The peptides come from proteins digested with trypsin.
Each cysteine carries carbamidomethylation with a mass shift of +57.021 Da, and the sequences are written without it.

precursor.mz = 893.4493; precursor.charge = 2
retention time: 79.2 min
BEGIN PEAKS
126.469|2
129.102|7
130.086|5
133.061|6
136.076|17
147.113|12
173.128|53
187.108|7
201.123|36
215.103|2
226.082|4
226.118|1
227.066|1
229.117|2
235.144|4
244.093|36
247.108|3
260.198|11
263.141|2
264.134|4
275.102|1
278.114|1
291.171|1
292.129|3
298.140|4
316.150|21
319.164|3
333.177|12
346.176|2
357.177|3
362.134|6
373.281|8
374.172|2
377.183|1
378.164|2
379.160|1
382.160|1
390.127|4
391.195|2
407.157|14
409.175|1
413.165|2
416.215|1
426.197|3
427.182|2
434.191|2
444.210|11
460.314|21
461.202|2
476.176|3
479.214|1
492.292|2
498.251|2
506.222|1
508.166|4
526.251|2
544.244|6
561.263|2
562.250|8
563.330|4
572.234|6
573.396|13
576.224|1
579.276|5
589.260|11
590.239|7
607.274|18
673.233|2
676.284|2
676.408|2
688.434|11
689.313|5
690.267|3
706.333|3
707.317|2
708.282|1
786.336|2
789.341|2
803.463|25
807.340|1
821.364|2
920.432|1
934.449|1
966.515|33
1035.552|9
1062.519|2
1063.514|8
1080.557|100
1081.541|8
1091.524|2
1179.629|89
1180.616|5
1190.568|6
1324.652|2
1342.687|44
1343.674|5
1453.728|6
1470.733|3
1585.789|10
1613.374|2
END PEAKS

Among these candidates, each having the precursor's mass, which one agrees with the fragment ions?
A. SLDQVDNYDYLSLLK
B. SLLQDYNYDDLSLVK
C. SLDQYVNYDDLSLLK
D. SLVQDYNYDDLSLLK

Candidate C: SLDQYVNYDDLSLLK.

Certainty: very high, 99%
Ion assignments: 129.102: y1-H2O; 130.086: y1-NH3; 136.076: imm(Y); 147.113: y1; 173.128: a2; 201.123: b2; 229.117: int. LD; 235.144: int. YV-CO; 244.093: int. DQ; 260.198: y2; 263.141: int. YV; 264.134: int. QY-CO; 278.114: int. NY; 292.129: int. QY; 298.140: b3-H2O; 316.150: b3; 357.177: int. LDQ; 373.281: y3; 377.183: int. YVN; 391.195: int. QYV; 407.157: int. DQY; 416.215: a4; 426.197: b4-H2O; 427.182: b4-NH3; 444.210: b4; 460.314: y4; 506.222: int. DQYV; 508.166: int. NYDD; 573.396: y5; 579.276: a5; 589.260: b5-H2O; 590.239: b5-NH3; 607.274: b5; 688.434: y6; 689.313: b6-NH3; 706.333: b6; 803.463: y7; 966.515: y8; 1080.557: y9; 1179.629: y10; 1342.687: y11; 1453.728: y12-NH3; 1470.733: y12; 1585.789: y13